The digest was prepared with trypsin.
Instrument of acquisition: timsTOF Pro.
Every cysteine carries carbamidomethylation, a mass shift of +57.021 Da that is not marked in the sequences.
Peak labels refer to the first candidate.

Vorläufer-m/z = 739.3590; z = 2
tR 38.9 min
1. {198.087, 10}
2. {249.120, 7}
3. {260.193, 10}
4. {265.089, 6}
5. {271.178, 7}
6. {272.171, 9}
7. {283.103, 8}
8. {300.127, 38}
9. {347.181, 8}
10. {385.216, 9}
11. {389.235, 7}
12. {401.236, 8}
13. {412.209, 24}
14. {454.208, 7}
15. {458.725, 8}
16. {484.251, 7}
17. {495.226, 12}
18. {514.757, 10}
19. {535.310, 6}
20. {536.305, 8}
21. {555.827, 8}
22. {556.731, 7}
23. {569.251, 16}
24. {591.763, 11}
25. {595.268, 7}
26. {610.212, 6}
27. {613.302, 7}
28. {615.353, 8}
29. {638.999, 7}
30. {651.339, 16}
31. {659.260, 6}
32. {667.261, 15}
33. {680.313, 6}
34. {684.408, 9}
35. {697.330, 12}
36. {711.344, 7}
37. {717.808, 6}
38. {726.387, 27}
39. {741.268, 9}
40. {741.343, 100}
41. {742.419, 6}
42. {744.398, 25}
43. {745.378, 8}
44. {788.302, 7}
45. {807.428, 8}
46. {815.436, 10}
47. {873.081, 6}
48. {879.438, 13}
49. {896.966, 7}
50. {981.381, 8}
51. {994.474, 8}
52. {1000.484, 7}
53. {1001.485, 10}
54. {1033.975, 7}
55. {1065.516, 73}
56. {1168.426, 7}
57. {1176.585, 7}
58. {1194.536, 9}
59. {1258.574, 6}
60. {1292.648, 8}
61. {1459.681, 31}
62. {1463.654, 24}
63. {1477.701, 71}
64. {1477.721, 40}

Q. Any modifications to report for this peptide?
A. The answer is no.

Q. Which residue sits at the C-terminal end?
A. K, that is, lysine.

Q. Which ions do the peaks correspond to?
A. 260.193 (y2+ +IK), 389.235 (y3+ +E), 536.305 (y4+ +F), 651.339 (y5+ +D), 879.438 (y7+ +DI), 994.474 (y8+ +D), 1065.516 (y9+ +A), 1292.648 (y11+ +NI), 300.127 (b3+ +NAN), 484.251 (b5+ +IA), 283.103 (b3-NH3+), 1477.721 (precursor+)

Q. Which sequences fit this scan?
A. NANIADDIDFEIK
ID confidence: near certain, 99%

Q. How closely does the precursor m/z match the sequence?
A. The calculated m/z comes out at 739.3621, for an error of -4.2 ppm.